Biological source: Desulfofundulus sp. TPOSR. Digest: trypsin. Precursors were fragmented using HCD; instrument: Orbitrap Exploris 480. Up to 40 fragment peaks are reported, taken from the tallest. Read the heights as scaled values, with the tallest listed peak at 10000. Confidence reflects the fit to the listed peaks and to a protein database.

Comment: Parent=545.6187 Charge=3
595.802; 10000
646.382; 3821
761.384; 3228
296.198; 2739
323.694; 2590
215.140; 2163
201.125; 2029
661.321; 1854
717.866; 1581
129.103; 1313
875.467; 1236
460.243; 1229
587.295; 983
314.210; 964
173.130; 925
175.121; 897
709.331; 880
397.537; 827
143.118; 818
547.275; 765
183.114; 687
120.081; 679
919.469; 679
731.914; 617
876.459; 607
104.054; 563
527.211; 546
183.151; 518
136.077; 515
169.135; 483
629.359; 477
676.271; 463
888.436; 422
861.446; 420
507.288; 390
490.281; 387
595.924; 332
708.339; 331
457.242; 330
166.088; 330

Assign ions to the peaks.
y1 +R 175.121 | y5 646.382 | y5^2 323.694 | y10^2 547.275 | y11^2 +P 595.802 | y12^2 +M 661.321 | y13^2 +L 717.866 | y14^2 +S 761.384 | b2 +IS 201.125 | b3 +L 314.210 | y5-17 629.359 | y11-17^2 587.295 | b2-18 183.114 | b3-18 296.198 | a2 173.130 | M immonium 104.054 | F immonium 120.081

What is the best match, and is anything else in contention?
ISLMPGTSSDPAFRR
Assignment confidence: confident

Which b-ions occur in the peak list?
b2 and b3.